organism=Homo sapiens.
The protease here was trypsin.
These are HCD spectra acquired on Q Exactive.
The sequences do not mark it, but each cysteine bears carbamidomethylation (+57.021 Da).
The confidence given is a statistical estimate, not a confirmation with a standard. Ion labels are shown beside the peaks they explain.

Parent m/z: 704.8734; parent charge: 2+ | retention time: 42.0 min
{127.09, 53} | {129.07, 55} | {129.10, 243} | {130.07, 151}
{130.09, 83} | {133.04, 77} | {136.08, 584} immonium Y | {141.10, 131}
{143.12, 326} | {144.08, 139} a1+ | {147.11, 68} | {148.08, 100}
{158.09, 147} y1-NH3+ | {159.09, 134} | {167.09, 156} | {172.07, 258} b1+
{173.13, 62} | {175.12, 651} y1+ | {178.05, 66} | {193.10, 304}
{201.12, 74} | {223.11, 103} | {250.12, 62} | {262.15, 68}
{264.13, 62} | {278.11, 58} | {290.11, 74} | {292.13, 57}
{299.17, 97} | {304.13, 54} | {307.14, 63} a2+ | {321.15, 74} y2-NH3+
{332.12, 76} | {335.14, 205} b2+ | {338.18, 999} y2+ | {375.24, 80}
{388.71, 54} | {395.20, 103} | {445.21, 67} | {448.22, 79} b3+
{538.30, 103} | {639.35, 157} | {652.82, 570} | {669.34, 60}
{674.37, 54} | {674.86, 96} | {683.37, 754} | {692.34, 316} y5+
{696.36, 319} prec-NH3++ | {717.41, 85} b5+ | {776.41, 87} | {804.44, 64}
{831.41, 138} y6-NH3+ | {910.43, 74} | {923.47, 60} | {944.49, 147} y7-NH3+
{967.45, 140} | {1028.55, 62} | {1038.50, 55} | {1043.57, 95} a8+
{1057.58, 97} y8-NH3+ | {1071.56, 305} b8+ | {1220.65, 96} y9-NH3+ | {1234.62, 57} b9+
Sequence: (carb)-QYLLRPQEYR
Estimated confidence: 0.90
Next best: none close
Mods: carbamylation on the N-terminus; Theoretical neutral mass: 1407.7259 Da; Precursor mass error: +4.5 ppm; Share of listed intensity explained: 47%; Backbone bonds with an ion: 6 of 9; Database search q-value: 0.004; Organism: Homo sapiens; Observed mass: 1407.732 Da; Residues the ladder does not order: L4-R5, P6-E8